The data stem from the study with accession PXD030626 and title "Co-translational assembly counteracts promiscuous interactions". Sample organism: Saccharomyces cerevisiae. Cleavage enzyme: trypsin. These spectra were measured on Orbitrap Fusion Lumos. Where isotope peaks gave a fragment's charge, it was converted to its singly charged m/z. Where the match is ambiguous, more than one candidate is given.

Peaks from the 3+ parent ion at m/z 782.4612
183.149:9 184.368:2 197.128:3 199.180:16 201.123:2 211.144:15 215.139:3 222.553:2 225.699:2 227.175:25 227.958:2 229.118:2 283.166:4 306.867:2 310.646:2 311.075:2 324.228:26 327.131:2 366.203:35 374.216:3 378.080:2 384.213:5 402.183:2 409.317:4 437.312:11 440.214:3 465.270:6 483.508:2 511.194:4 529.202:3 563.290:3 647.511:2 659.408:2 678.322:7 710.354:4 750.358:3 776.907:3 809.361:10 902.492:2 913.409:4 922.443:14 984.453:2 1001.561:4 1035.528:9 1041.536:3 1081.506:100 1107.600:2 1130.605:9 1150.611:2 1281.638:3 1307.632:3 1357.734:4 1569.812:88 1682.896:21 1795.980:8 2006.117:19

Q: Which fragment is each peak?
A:
* 183.149 = int(LP-CO)
* 199.180 = a2+
* 201.123 = y2-NH3+
* 211.144 = int(LP)
* 227.175 = b2+
* 229.118 = int(EV)
* 324.228 = int(LLP)
* 327.131 = int(PDN)
* 409.317 = a4+
* 437.312 = b4+
* 440.214 = int(LPDN)
* 659.408 = y6+
* 902.492 = y8+
* 1001.561 = y9+
* 1130.605 = y10+
* 1357.734 = y12+
* 1569.812 = y14+
* 1682.896 = y15+
* 1795.980 = y16+
* 2006.117 = y18+

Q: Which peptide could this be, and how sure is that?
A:
1. ILLPLLLPDNIEVQDKLEAAK 99%